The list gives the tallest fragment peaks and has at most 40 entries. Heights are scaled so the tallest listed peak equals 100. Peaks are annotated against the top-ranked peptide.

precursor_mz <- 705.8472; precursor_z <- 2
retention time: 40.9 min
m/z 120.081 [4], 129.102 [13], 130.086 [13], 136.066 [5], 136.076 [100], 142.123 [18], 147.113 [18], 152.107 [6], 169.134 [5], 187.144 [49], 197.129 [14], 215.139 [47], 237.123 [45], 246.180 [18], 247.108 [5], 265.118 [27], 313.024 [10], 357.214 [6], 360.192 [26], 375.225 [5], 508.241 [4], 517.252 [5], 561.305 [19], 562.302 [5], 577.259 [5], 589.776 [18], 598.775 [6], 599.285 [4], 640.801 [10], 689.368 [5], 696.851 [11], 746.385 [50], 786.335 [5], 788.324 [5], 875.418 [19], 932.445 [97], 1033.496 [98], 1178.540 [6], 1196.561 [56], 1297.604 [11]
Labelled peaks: 147.113 (y1 +K) | 246.180 (y2 +V) | 375.225 (y3 +E) | 561.305 (y4 +W) | 689.368 (y5 +Q) | 746.385 (y6 +G) | 875.418 (y7 +E) | 932.445 (y8 +G) | 1033.496 (y9 +T) | 517.252 (y9²⁺) | 1196.561 (y10 +Y) | 598.775 (y10²⁺) | 1297.604 (y11 +T) | 215.139 (b2 +LT) | 129.102 (y1-H2O) | 130.086 (y1-NH3) | 357.214 (y3-H2O) | 508.241 (y9-H2O²⁺) | 1178.540 (y10-H2O) | 589.776 (y10-H2O²⁺) | 640.801 (y11-NH3²⁺) | 197.129 (b2-H2O) | 360.192 (b3-H2O) | 187.144 (a2) | 696.851 (parent-H2O²⁺) | 237.123 (int. TY-CO) | 247.108 (int. TY-H2O) | 265.118 (int. TY) | 136.076 (imm. Y)
Interpretation: LTYTGEGQWEVK
Estimated probability: 0.99
Not ruled out: none
Mods: none
Calculated mass: 1409.6827 Da
Matched intensity: 92%
Bonds covered: 11 of 11
Measured neutral mass: 1409.680 Da
Stretches of unproven order: none

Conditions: The sample was prepared from Homo sapiens. Which fragmentation method? HCD.